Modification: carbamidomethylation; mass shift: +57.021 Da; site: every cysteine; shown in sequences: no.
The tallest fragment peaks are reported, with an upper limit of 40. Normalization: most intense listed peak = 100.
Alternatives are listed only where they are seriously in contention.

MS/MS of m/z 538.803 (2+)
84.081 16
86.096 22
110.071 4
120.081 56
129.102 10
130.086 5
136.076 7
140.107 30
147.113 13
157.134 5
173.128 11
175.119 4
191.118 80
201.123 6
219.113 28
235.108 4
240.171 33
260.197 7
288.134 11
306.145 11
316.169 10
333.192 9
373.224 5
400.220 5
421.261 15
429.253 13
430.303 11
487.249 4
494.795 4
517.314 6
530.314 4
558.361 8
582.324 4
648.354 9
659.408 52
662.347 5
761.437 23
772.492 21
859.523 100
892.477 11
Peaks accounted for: 147.113 is y1; 333.192 is y2; 517.314 is y3; 648.354 is y4; 761.437 is y5; 892.477 is y6; 316.169 is b2; 429.253 is b3; 129.102 is y1-H2O; 130.086 is y1-NH3; 157.134 is a1; 84.081 is immonium K-NH3; 86.096 is immonium L/I
ID: K[Propionyl]MLMK[Propionyl]WK
Confidence in the match: 90%
Modified residues: propionylation on K1 and propionylation on K5 | Molecular formula: C51H85N11O10S2 | Matched intensity: 22% | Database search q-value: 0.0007 | Protein's organism: Homo sapiens

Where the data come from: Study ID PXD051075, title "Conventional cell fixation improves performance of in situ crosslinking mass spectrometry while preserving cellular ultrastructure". Species listed for the study: Escherichia coli and Homo sapiens. Sample conditions: strain: A549; material: cells; treatment: no fixation; dose: 1 mM labeling reagent; time: 30 min labeling; medium: Ham's F-12K with 10% FBS. Cleavage enzyme: trypsin. The instrument was Orbitrap Eclipse, and the fragmentation method was HCD.